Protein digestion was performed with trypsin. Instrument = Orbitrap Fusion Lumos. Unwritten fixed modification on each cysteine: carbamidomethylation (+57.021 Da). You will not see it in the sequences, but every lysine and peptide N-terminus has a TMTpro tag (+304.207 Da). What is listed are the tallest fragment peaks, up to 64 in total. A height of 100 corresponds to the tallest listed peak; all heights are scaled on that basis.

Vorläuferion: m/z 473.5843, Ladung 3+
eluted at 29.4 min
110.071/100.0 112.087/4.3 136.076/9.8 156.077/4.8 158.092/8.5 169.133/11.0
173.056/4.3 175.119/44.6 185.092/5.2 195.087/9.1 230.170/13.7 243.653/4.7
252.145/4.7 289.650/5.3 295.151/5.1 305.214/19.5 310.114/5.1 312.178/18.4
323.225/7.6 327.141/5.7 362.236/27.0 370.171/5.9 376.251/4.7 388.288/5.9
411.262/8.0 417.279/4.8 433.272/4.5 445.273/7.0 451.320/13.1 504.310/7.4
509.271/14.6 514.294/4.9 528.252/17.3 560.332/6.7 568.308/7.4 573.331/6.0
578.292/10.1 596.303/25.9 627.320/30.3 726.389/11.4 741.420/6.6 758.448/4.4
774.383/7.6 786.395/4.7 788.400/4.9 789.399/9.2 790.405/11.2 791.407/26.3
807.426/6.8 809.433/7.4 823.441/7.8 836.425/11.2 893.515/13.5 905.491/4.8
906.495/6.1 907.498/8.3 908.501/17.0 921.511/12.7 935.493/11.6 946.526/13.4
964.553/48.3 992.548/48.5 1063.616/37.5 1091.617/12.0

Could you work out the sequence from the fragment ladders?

From precursor m/z 473.5843 and charge 3+, the neutral mass comes to 1417.731 Da.

y ladder (C-terminus first), start = water + proton (19.018):
y1 175.119: +156.101 = R
y2 312.178: +137.059 = H
y4 528.252: +216.074 = a gap consistent with D + T, or E + S
y5 627.320: +99.068 = V
y6 726.389: +99.069 = V
y7 823.441: +97.052 = P
What is left from the last y ion to MH+: 595.30 = a gap consistent with C(+57.02) + M, after taking off the terminal +304.21

b ladder, read from the N-terminal end, beginning with a proton (1.007):
b1 362.236: +361.229 = G with the terminal +304.21
b2 509.271: +147.035 = M(+15.99)
b3 596.303: +87.032 = S

What the steps support is GM(+15.99)SPVV{216.074}HR; they leave the rest open.

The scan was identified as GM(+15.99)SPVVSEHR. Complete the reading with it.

216.074 = SE (calculated 216.075)
Peptide mass: 1417.731 Da (calculated).

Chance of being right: 0.99
What each peak is:
y1+: 175.12
y2+: 312.18
y4+: 528.25
y5+: 627.32
y6+: 726.39
y7+: 823.44
b1+: 362.24
b2+: 509.27
b3+: 596.30
y1-NH3+: 158.09
y2-NH3+: 295.15
b2-CH4SO+: 445.27
b3-H2O+: 578.29
a3+: 568.31
immonium H: 110.07
immonium R-NH3: 112.09
tag ion: 305.21